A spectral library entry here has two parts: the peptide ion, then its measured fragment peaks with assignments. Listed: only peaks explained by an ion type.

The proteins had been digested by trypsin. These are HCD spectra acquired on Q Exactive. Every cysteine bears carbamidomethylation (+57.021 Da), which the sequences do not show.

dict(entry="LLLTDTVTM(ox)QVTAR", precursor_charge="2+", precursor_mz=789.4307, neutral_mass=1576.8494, moz=np.array([175.119,199.181,227.176,312.154,330.168,340.258,347.204,446.273,574.337,667.342,721.366,758.414,822.415,857.483,921.480,1022.537,1073.562,1137.558,1174.608,1238.607,1351.697]), abundance=np.array([15,66,100,8,9,12,22,9,13,9,16,26,60,11,26,27,19,33,30,46,21]), ion=["y1","a2","b2","int(LTD-H2O)","int(LTD)","b3","y3","y4","y5","y12-H2O++","y6","y7-CH4SO","y7","y8-CH4SO","y8","y9","y10-CH4SO","y10","y11-CH4SO","y11","y12"])
How sure: secure, 99%

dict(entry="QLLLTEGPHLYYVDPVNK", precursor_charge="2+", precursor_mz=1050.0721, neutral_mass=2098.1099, moz=np.array([110.072,129.103,136.076,147.113,169.134,197.129,214.155,235.120,242.150,244.130,261.156,311.173,338.210,355.235,414.214,440.257,457.278,572.305,738.404,929.500,972.524,997.508,1041.061,1041.553,1247.650,1248.650,1344.692,1401.722,1510.812,1527.815,1530.761,1624.846,1625.825,1631.801,1642.848,1744.893,1745.895]), abundance=np.array([29,10,12,7,7,10,16,7,24,7,44,9,6,29,55,6,100,13,6,8,6,10,14,42,16,19,11,24,6,6,9,7,27,12,23,6,7]), ion=["imm. H","y1-H2O","imm. Y","y1","int(PV-CO)","int(PV)","a2","int(PH)","b2","y2-NH3","y2","int(PVN)","b3-NH3","b3","int(HLY)","y4-NH3","y4","y5","b7-NH3","y16++","b9-NH3","y8","precursor-H2O++","precursor-NH3++","y10","b11-NH3","y11","y12","b13-NH3","b13","y13","b14-H2O","b14-NH3","y14","b14","y15","y15 isotope"])
How sure: probable, 90%

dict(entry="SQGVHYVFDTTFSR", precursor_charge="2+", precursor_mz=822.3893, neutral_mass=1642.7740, moz=np.array([101.071,110.072,120.081,136.076,175.119,216.098,237.134,273.118,294.153,301.130,344.193,372.187,400.196,481.255,491.239,509.247,510.260,611.315,636.805,644.314,672.309,714.849,726.343,743.382,771.381,813.386,873.408,972.480,1033.471,1135.544,1255.589,1272.608,1428.675]), abundance=np.array([11,45,17,13,15,25,5,45,5,19,22,12,4,20,5,42,9,45,71,10,27,17,22,4,22,17,56,75,11,100,5,65,15]), ion=["imm. Q","imm. H","imm. F","imm. Y","y1","b2","int(VH)","b3","int(GVH)","int(HY)","a4","b4","int(VHY)","a5","b5-H2O","b5","y4","y5","y10++","a6","b6","y12++","y6","a7","b7","precursor-H2O++","y7","y8","b9","y9","y10-NH3","y10","y12"])
How sure: probable, 90%

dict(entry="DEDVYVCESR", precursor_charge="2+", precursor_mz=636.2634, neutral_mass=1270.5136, moz=np.array([102.056,136.076,175.119,187.108,215.102,217.082,235.144,245.077,262.151,263.140,290.082,342.094,360.104,391.194,431.178,459.173,534.198,551.224,622.238,627.265,650.294,796.335,813.357,912.424,1027.455]), abundance=np.array([5,7,10,10,2,36,4,38,11,2,2,9,85,4,8,9,4,30,1,1,45,2,100,17,33]), ion=["imm. E","imm. Y","y1","int(DV-CO)","int(DV)","a2","int(VY-CO)","b2","y2","int(VY)","int(CE)","b3-H2O","b3","y3","a4","b4","y4-NH3","y4","b5","precursor-H2O++","y5","y6-NH3","y6","y7","y8"])
How sure: secure, 99%